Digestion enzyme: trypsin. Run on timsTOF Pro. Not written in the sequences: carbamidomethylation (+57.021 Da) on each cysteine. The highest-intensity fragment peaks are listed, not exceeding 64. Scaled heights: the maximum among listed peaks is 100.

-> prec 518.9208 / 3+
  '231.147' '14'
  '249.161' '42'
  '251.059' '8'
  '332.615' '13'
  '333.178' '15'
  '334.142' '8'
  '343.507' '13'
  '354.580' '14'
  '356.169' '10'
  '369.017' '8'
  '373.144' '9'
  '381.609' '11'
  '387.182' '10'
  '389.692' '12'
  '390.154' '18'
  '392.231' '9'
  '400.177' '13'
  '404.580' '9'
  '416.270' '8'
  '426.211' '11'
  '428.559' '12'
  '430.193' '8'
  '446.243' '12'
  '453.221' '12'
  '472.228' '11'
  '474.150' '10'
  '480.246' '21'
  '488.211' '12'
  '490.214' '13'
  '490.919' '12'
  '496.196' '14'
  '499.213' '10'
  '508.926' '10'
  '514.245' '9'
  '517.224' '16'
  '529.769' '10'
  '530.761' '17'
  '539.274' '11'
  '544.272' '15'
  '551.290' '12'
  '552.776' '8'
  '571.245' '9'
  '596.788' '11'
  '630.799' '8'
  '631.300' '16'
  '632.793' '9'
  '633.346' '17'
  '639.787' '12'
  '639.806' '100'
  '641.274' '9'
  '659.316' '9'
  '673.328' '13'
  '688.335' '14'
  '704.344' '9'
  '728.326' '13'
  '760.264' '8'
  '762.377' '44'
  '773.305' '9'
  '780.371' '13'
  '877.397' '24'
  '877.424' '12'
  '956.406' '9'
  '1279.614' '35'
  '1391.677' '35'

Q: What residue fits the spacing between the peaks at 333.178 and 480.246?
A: Measured gap 147.068 versus residue mass 147.068: a match to phenylalanine (F).

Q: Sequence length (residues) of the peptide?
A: The peptide is 14 residues long.

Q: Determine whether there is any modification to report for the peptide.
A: The answer is no.

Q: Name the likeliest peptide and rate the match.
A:
#1 YLSDAKDPNAFEGK - very strong

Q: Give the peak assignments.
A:
249.161	a2
333.178	y3
334.142	internal FEG
430.193	y8-H2O(2+)
480.246	y4
529.769	y10-H2O(2+)
551.290	y5
630.799	y12-H2O(2+)
631.300	y12-NH3(2+)
639.806	y12(2+)
762.377	y7
877.397	y8
1391.677	y13

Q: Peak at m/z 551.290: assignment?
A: The ion y5 gives the peak at m/z 551.290; it corresponds to the last 5 residues (AFEGK), charge 1+.

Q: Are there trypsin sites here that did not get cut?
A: It contains 1, located after K6.

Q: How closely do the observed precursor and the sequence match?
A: Referenced to the computed m/z of 518.9193, the error is +2.8 ppm.